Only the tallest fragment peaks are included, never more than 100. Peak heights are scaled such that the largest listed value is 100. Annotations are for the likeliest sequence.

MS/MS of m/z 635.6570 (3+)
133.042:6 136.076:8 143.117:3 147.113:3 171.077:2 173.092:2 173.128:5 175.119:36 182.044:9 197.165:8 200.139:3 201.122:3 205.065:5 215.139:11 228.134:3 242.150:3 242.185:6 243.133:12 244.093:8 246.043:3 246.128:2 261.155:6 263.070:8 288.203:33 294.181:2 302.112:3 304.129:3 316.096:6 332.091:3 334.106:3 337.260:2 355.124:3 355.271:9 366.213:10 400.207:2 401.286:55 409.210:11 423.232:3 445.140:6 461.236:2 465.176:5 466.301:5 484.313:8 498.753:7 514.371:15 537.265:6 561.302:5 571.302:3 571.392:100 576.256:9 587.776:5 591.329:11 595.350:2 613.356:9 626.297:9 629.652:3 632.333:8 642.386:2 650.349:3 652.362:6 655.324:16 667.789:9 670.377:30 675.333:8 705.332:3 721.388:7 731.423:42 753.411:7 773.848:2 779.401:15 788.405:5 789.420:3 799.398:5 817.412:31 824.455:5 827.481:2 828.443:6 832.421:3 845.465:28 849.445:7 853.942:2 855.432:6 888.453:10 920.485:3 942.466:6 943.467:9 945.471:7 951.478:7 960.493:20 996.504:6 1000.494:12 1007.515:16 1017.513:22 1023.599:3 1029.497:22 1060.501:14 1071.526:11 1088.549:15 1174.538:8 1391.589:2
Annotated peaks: 133.04 imm. C(cam), 175.12 y1, 205.07 int(GM(ox)), 215.14 int(LE-28), 242.19 b2, 243.13 int(LE), 244.09 int(AGD), 288.20 y2, 316.10 int(EGM(ox)-18), 334.11 int(EGM(ox)), 337.26 b3-18, 355.27 b3, 366.21 y6(2+), 400.21 b7-18(2+), 401.29 y3, 409.21 b7(2+), 423.23 y7(2+), 466.30 b4-18, 484.31 b4, 514.37 y4, 571.39 y5, 587.78 b11(2+), 595.35 b5-18, 613.36 b5, 629.65 prec-18(3+), 642.39 a6, 652.36 b6-18, 667.79 b12(2+), 670.38 b6, 731.42 y6, 753.41 b7-64, 789.42 a7, 799.40 b7-18, 817.41 b7, 824.46 b8-64, 828.44 y7-17, 845.47 y7, 888.45 b8, 943.47 y8-17, 945.47 b9, 960.49 y8, 996.50 b10-64, 1000.49 y9-17, 1017.51 y9, 1060.50 b10, 1071.53 y10-17, 1088.55 y10, 1174.54 b11, 1391.59 b13
Assignment: KLLEEGM(ox)AGDNC(cam)GLLLR
P(correct): 0.99
Runners-up: none found
Modifications: oxidation on M7 and carbamidomethylation on C12 | Chemical formula: C79H137N23O27S2 | Calculated mass: 1903.9496 Da | Bond coverage: 15 of 16 | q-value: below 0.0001

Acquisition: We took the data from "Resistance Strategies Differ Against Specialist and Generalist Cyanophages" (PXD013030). Sample details: organism: Synechococcus; treatment: uninfected. Enzymatic digestion was performed using trypsin. Mass spectrometer: Q Exactive. Fragmentation method: HCD.